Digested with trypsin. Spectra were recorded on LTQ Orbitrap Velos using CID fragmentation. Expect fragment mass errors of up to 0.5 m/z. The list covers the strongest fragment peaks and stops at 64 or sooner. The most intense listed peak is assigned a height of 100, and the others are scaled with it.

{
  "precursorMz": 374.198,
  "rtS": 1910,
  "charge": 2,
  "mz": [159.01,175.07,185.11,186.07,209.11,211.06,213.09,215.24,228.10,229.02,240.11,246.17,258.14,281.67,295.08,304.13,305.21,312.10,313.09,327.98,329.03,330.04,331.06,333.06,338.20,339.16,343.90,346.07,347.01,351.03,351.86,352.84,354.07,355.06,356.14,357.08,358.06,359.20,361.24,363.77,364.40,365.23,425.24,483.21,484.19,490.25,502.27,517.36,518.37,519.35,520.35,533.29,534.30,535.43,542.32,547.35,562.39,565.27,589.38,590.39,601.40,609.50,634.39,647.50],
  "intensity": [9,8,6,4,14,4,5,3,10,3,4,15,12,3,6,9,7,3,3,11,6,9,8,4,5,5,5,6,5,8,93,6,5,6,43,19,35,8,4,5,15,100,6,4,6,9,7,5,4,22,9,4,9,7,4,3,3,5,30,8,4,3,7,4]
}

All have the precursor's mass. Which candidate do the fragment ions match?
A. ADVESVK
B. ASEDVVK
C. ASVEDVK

Option C. Ion matches (b and y): 6 for A, 7 for B and 10 for C.

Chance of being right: 99%
Interpreted peaks: 365.23 = precursor-H2O²⁺; 589.38 = y5; 246.17 = y2; 258.14 = b3; 228.10 = y2-H2O; 490.25 = y4; 159.01 = b2; 590.39 = y5+i; 502.27 = b5; 484.19 = b5-H2O; 361.24 = y3; 240.11 = b3-H2O